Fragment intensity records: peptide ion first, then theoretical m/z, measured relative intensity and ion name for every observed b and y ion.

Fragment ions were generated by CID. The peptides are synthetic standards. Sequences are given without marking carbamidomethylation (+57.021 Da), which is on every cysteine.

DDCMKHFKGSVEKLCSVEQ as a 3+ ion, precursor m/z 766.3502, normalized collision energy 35
1075.987 (999) <b18++>
1011.466 (659) <b17++>
717.811 (290) <b12++>
918.416 (170) <b15++>
653.289 (140) <b11++>
735.334 (140) <y6>
824.412 (140) <y14++>
531.728 (130) <b8++>
838.400 (130) <b14++>
961.932 (120) <b16++>
755.882 (110) <y13++>
953.979 (110) <y16++>
1235.594 (80) <y11>
992.472 (70) <y8>
682.348 (60) <y12++>
781.858 (60) <b13++>
863.429 (60) <y7>
934.355 (60) <b7>
391.092 (50) <b3>
560.239 (50) <b9++>
888.459 (50) <y15++>
276.119 (40) <y2>
603.755 (40) <b10++>
622.250 (40) <y5>
1062.450 (40) <b8>
522.132 (30) <b4>
650.227 (30) <b5>
1033.995 (30) <y17++>
1091.540 (30) <y9>
462.219 (20) <y4>
589.790 (20) <y10++>
618.300 (20) <y11++>
231.061 (10) <b2>
375.187 (10) <y3>
787.286 (10) <b6>
1178.572 (10) <y10>

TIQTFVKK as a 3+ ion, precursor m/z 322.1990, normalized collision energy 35
375.729 (999) <y6++>
187.642 (420) <y3++>
215.139 (170) <b2>
432.271 (150) <y7++>
311.700 (30) <y5++>
147.113 (20) <y1>
374.276 (20) <y3>
444.245 (20) <b4>

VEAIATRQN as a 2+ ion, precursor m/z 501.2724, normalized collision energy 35
589.305 (999) <y5>
773.426 (582) <y7>
484.277 (549) <b5>
413.239 (373) <b4>
518.268 (373) <y4>
229.118 (318) <b2>
300.155 (318) <b3>
702.389 (241) <y6>
417.220 (220) <y3>
741.425 (220) <b7>
869.484 (209) <b8>
585.324 (187) <b6>
451.738 (154) <y8++>
435.246 (121) <b8++>
371.216 (88) <b7++>
261.119 (66) <y2>
387.217 (66) <y7++>
295.156 (11) <y5++>
351.698 (11) <y6++>

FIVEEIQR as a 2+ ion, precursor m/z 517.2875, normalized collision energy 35
773.415 (999) <y6>
261.160 (360) <b2>
674.347 (310) <y5>
489.271 (140) <b4>
545.304 (110) <y4>
360.228 (90) <b3>
387.211 (90) <y6++>
416.262 (70) <y3>
303.178 (60) <y2>
618.313 (40) <b5>
731.397 (40) <b6>
859.456 (40) <b7>
175.119 (30) <y1>
443.753 (10) <y7++>
886.499 (10) <y7>

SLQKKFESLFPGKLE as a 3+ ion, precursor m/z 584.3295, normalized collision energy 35
543.314 (999) <y5>
690.382 (340) <y6>
745.922 (300) <b13++>
775.932 (240) <y13++>
802.464 (220) <b14++>
803.466 (170) <y7>
604.837 (160) <b10++>
531.303 (140) <b9++>
272.160 (120) <y5++>
861.483 (120) <b7>
431.245 (90) <b7++>
732.440 (80) <b6>
261.145 (70) <y2>
345.695 (70) <y6++>
1208.667 (70) <b10>
201.123 (60) <b2>
446.261 (60) <y4>
510.274 (60) <y9++>
711.903 (60) <y12++>
681.874 (50) <b12++>
457.277 (40) <b4>
474.761 (40) <b8++>
890.498 (40) <y8>
1061.599 (40) <b9>
329.182 (30) <b3>
647.856 (30) <y11++>
653.364 (30) <b11++>
366.724 (20) <b6++>
389.239 (20) <y3>
948.515 (20) <b8>
402.237 (10) <y7++>

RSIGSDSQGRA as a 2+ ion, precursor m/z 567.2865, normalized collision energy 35
616.305 (999) <b6>
518.268 (984) <y5>
522.763 (250) <b10++>
977.465 (147) <y10>
831.396 (103) <b8>
489.236 (88) <y10++>
501.278 (88) <b5>
703.337 (59) <b7>
777.349 (59) <y8>
890.433 (59) <y9>
888.417 (44) <b9>
431.236 (29) <y4>
633.295 (29) <y6>
352.172 (15) <b7++>
414.246 (15) <b4>
720.327 (15) <y7>

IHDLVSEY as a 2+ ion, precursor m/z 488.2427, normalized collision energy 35
794.404 (999) <b7>
578.330 (659) <b5>
182.081 (490) <y1>
398.156 (470) <y3>
665.362 (230) <b6>
479.261 (210) <b4>
311.124 (70) <y2>
497.224 (30) <y4>
251.150 (20) <b2>
366.177 (20) <b3>
725.335 (20) <y6>